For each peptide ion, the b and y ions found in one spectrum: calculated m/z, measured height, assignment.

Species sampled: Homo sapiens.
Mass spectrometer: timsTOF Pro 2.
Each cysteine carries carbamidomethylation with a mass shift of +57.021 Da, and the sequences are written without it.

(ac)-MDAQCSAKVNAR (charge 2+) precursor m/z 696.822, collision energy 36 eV
[289.085,82] b2
[360.122,61] b3
[360.199,49] y3
[459.267,37] y4
[488.181,34] b4
[587.362,39] y5
[648.212,31] b5
[658.399,98] y6
[745.432,82] y7
[905.462,52] y8
[1033.444,72] b9
[1033.521,100] y9
[1104.558,87] y10
[1147.487,15] b10
[1219.585,79] y11

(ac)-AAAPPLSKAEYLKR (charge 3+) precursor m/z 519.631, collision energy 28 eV
[256.129,5] b3
[290.184,29] y4 2+
[353.182,11] b4
[354.706,22] y5 2+
[390.224,11] y6 2+
[416.298,10] y3
[454.272,28] y7 2+
[497.788,23] y8 2+
[554.330,31] y9 2+
[579.361,22] y4
[602.856,100] y10 2+
[651.382,84] y11 2+
[686.901,23] y12 2+
[691.888,13] b13 2+
[708.404,56] y5
[779.441,19] y6
[907.536,10] y7
[994.568,31] y8
[1107.652,22] y9
[1204.705,14] y10

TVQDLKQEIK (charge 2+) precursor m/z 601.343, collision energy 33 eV
[201.123,55] b2
[260.197,55] y2
[389.239,100] y3
[444.209,54] b4
[517.298,13] y4
[557.293,30] b5
[645.393,12] y5
[758.477,12] y6
[813.446,50] b7
[873.504,43] y7
[942.489,33] b8
[1001.563,54] y8
[1055.573,52] b9